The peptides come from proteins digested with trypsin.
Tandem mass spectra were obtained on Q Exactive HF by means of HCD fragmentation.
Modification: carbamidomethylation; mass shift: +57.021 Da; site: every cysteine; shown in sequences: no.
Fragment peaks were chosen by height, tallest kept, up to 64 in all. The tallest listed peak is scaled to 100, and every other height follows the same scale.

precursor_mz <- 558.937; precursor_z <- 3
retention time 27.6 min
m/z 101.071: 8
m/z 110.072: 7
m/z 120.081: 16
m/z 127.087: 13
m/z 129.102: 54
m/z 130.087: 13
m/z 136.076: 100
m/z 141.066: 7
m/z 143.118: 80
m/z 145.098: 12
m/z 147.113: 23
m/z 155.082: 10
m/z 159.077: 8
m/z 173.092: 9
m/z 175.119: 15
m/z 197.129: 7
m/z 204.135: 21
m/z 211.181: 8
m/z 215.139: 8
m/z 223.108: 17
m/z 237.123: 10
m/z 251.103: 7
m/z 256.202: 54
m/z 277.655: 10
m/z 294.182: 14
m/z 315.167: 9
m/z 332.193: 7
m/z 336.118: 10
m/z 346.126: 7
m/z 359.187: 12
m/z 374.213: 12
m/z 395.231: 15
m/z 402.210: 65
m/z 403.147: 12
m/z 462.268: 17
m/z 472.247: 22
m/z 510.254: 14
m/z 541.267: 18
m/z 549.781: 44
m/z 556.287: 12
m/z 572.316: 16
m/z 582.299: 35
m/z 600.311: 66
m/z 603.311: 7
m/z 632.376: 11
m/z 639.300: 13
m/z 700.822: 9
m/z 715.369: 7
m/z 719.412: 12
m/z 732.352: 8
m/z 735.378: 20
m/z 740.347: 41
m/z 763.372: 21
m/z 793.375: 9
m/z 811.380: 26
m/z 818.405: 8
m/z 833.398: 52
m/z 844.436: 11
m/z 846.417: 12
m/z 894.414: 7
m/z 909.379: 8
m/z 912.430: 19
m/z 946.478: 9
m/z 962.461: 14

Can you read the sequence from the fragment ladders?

The neutral mass is 1673.789 Da for the 3+ precursor at m/z 558.937.

y ladder from the C-terminus, baseline water + proton = 19.018:
y1 147.113: +128.095 = K
y2 294.182: +147.069 = F
y3 395.231: +101.049 = T
y4 510.254: +115.023 = D
y5 639.300: +129.046 = E
y6 740.347: +101.047 = T
y7 811.380: +71.033 = A
y8 912.430: +101.050 = T
Delta mass, final y ion to intact peptide (MH+): 762.37 = residues left unassigned

b series, N-terminal residue first, counted from a proton (1.007):
b(n) 402.210: +401.203 = residues left unassigned
b(n) 600.311: +198.101 = a gap that fits P + T (order open)
b(n) 763.372: +163.061 = Y

What the steps support is [gap 401.203][gap 198.101]YTATEDTFK; they leave the rest open.

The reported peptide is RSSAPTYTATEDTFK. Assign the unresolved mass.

RSSA weighs 401.202, for the gap of 401.203.
PT weighs 198.100, for the gap of 198.101.
Peptide mass: 1673.790 Da (calculated).

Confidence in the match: very high
Peaks accounted for: imm. F = 120.081; y1-18 = 129.102; y1-17 = 130.087; imm. Y = 136.076; SA-18 internal = 141.066; TA-28 internal = 145.098; y1 = 147.113; TA-18 internal = 155.082; SA internal = 159.077; TA internal = 173.092; y2 = 294.182; TED internal = 346.126; a4 = 374.213; y3 = 395.231; b4 = 402.210; y4 = 510.254; a6 = 572.316; b6-18 = 582.299; b6 = 600.311; y5 = 639.300; a7 = 735.378; y6 = 740.347; b7 = 763.372; y7-18 = 793.375; y7 = 811.380; b8-18 = 846.417; y8-18 = 894.414; y8 = 912.430